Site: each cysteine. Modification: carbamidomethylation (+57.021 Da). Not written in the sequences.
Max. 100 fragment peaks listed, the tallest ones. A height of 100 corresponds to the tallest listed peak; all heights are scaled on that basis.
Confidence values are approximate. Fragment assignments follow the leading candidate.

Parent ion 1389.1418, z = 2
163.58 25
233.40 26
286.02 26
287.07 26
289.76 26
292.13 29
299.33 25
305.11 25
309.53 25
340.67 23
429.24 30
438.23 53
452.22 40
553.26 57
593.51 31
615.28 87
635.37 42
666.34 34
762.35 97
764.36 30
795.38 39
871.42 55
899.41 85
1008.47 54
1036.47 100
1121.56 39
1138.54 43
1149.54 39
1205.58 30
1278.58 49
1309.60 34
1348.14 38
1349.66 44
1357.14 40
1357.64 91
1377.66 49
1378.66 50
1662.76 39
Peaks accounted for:
m/z 438.23: y3 +YQK
m/z 553.26: y4 +D
m/z 666.34: y5 +I
m/z 795.38: y6 +E
m/z 871.42: y14^2+
m/z 1008.47: y16^2+ +HH
m/z 452.22: b5
m/z 615.28: b6 +Y
m/z 762.35: b7 +F
m/z 899.41: b8 +H
m/z 1036.47: b9 +H
m/z 1149.54: b10 +I
m/z 1278.58: b11 +E
m/z 1377.66: b12 +V
m/z 1662.76: b15-64
m/z 1121.56: a10
m/z 1357.14: precursor-64^2+
m/z 292.13: YQ internal
m/z 1357.64: precursor-64^2+ iso1
m/z 1378.66: b12 iso1
Best match: SGLGHYFHHIEVM(+15.99)SDKQEIDYQK [very strong]
Calculated mass: 2776.2915 Da
Mass error: -8.1 ppm
Share of listed intensity explained: 67%
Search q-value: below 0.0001
Taxon: Flavobacterium johnsoniae
Neutral mass: 2776.269 Da
Stretches of unproven order: S1-H5, M13-Q17, Y21-K23

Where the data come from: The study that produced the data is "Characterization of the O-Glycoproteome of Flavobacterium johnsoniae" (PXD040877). Organism of origin: Flavobacterium johnsoniae UW101. The sample: strain: UW101; material: soluble fraction; extract: SDS-PAGE gel bands, trypsin digest. Enzymatic digestion was performed using trypsin. Data acquired on Orbitrap Fusion Lumos.